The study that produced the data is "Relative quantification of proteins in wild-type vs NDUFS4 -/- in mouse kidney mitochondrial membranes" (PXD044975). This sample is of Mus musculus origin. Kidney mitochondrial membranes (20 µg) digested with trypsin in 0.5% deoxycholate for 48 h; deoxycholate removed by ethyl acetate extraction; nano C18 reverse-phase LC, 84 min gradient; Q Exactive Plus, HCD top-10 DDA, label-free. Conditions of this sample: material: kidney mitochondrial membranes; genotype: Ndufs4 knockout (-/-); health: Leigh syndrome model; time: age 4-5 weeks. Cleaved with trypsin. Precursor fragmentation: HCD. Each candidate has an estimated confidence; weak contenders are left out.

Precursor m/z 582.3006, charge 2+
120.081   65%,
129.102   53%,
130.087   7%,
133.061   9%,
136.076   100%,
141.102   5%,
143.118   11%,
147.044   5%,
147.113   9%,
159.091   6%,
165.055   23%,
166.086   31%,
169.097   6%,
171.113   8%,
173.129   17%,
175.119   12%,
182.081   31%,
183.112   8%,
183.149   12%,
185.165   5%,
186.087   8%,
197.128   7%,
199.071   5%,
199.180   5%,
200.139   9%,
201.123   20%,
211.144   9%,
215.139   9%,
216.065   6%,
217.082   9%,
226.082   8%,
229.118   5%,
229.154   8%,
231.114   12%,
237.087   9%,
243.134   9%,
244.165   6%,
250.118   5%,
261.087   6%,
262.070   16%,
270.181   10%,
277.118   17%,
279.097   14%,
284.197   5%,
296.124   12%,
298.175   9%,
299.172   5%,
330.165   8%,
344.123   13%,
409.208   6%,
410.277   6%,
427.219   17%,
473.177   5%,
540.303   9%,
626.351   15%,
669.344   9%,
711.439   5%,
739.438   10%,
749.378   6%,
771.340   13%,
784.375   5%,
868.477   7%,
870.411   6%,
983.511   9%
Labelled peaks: 182.081 y1+ +Y; 296.124 y2+ +N; 200.139 b2+ +KA; 410.277 b4+ +PL; 626.351 b6+ +SE; 739.438 b7+ +L; 868.477 b8+ +E; 279.097 y2-NH3+; 183.112 b2-NH3+; 711.439 a7+; 298.175 internal-PLS; 330.165 internal-LSE; 427.219 internal-PLSE; 540.303 internal-PLSEL; 669.344 internal-PLSELE; 136.076 immonium Y
First choice: KAPLSELENY
How sure: firm, 99%
Other contenders: n/a
Modifications: none
Molecular formula: C52H82N12O18
Precursor mass error: -0.3 ppm
Bonds covered: 6 of 9
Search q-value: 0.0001
From protein: Solute carrier family 12 member 1 (Slc12a1, P55014)
Residues: 783-792
Residues whose order the peaks leave open: K1-A2, P3-L4, S5-E6